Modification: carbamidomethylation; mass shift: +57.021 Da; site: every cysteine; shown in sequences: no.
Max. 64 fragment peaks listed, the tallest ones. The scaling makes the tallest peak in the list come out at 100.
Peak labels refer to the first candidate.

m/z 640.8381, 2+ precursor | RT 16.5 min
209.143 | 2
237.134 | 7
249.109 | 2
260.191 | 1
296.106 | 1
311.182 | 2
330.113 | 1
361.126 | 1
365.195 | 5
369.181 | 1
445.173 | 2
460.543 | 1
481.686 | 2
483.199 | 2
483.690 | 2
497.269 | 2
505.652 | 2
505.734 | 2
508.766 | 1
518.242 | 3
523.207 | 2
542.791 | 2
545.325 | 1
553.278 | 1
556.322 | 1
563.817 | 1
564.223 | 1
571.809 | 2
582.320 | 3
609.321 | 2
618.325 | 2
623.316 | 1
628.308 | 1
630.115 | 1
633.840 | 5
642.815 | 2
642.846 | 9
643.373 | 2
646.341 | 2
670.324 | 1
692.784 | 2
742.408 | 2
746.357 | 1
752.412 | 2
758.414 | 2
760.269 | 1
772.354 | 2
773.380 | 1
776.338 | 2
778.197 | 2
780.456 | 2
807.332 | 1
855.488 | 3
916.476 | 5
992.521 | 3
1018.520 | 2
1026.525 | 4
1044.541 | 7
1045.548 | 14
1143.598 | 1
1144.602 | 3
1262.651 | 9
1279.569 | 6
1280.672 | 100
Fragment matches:
209.14: a2
237.13: b2
365.20: b3
618.33: b6-H2O
628.31: y6-NH3
758.41: y7
916.48: y9
1026.53: y10-H2O
1044.54: y10
1143.60: y11
1280.67: prec
Leading candidate: HVQGTLNGIGER (probable)
Mods: none; Molecular formula: C53H89N19O18; Precursor error: -1.3 ppm; Intensity explained: 52%; Backbone bonds with an ion: 4 of 11; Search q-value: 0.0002; Protein match: Citramalate synthase (BruAb1_0698, Q57E61); Taxon: Brucella abortus; Order not fixed by the main ion series: G4-T5, L6-R12

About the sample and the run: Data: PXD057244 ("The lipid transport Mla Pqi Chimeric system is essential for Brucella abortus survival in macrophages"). The sample was sourced from Brucella abortus. Experimental condition: material: cell lysate; extract: Strep-tag affinity pull-down of MpcA (MagStrep XT beads). The peptides come from proteins digested with trypsin. For these measurements the instrument was timsTOF Pro.